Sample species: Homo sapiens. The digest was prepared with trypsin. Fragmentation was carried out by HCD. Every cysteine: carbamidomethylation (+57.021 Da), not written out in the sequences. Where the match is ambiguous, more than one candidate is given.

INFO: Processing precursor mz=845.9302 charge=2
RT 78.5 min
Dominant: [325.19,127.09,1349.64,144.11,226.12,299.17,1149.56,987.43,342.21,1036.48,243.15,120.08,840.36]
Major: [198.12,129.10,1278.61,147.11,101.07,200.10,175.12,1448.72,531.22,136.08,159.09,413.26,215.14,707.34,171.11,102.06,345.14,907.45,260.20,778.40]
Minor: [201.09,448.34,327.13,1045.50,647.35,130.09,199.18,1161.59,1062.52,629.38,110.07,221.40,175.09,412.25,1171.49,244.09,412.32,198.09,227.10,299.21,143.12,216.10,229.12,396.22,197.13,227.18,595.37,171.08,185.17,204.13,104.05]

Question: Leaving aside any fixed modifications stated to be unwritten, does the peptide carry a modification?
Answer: Yes. To report: carbamylation on the N-terminus.

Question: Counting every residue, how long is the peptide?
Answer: Residues: 14.

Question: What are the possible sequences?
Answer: (+43.01)-KAVAEIEEMCNILK (confidence 0.98)

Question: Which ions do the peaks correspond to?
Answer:
- Imm-E, 102.06
- Imm-M, 104.05
- y1-H2O, 129.10
- y1-NH3, 130.09
- internal AV-CO, 143.12
- a1, 144.11
- y1, 147.11
- internal AV, 171.11
- internal IL-CO, 199.18
- internal AE, 201.09
- b2-NH3, 226.12
- internal IL, 227.18
- b2, 243.15
- y2, 260.20
- b3-NH3, 325.19
- b3, 342.21
- b4-NH3, 396.22
- b4, 413.26
- y5, 647.35
- b12-H2O^2+, 707.34
- y6, 778.40
- y7, 907.45
- y8, 1036.48
- y9, 1149.56
- y10, 1278.61
- y11, 1349.64
- y12, 1448.72

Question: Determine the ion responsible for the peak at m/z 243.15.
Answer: m/z 243.15: b2, the first 2 residues (KA), charge 1+.

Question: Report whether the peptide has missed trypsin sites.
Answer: 1 missed, following K1.